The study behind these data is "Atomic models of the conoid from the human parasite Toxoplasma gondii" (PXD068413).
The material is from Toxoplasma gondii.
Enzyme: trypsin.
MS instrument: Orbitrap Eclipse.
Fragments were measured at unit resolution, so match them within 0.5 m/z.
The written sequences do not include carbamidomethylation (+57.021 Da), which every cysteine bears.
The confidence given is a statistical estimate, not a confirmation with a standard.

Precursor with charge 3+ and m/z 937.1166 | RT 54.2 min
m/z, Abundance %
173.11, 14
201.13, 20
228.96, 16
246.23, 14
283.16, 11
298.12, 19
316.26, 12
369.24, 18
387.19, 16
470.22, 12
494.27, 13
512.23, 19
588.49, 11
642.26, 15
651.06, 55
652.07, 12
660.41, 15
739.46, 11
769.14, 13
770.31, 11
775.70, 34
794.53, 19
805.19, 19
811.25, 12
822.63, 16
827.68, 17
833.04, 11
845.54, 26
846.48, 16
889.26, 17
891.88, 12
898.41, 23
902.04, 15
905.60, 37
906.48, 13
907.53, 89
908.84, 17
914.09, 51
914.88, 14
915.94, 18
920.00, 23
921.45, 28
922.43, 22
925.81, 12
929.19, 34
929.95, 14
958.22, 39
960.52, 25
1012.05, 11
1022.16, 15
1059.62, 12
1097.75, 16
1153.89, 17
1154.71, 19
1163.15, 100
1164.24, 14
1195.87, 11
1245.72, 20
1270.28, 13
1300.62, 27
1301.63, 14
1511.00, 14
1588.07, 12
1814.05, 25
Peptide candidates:
1. ASLDVGASSLHSSLLAPNNEADSHSSSR: low, 60%
2. another sequence or form: low, 40%
Annotated peaks:
- y6, 660.41
- y12, 1300.62
- y12++, 651.06
- y23+++, 775.70
- b4, 387.19
- y6-H2O, 642.26
- y27-H2O+++, 907.53
- b4-H2O, 369.24
- y12 13C, 1301.63